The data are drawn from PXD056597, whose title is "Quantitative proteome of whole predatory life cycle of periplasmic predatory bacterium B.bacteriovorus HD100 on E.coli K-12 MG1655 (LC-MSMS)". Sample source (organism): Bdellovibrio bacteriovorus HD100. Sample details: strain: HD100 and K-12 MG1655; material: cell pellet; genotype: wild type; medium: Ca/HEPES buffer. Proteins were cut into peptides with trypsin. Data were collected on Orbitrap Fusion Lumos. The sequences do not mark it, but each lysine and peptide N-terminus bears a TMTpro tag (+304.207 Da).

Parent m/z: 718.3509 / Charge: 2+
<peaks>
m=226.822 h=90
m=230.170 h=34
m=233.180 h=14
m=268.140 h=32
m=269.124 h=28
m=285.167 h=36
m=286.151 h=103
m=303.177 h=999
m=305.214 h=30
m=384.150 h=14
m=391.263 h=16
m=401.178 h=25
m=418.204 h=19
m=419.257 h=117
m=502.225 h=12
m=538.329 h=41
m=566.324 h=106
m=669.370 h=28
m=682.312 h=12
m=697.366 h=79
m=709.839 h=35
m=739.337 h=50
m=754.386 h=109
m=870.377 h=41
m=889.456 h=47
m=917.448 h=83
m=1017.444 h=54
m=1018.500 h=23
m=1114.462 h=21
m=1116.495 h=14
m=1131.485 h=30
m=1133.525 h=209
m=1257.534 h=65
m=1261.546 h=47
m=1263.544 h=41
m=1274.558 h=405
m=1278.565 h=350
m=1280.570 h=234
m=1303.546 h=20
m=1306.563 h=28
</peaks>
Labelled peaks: 303.177 [y2+ +QR]; 418.204 [y3+ +D]; 682.312 [y5+ +YT]; 739.337 [y6+ +G]; 870.377 [y7+ +M]; 1017.444 [y8+ +F]; 419.257 [b1+ +N]; 566.324 [b2+ +F]; 697.366 [b3+ +M]; 754.386 [b4+ +G]; 917.448 [b5+ +Y]; 1018.500 [b6+ +T]; 1133.525 [b7+ +D]; 285.167 [y2-H2O+]; 286.151 [y2-NH3+]; 401.178 [y3-NH3+]; 502.225 [y4-NH3+]; 1116.495 [b7-NH3+]; 391.263 [a1+]; 538.329 [a2+]; 669.370 [a3+]; 889.456 [a5+]; 709.839 [precursor-NH3++]; 305.214 [intact tag]
Ranking:
  NFMGYTDQR	0.99
Mods: only the fixed ones
Theoretical neutral mass: 1434.6886 Da
Bonds covered: 7 of 8
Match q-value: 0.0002
Protein's organism: Bdellovibrio bacteriovorus
Measured neutral mass: 1434.687 Da
Residues the ladder does not order: Q8-R9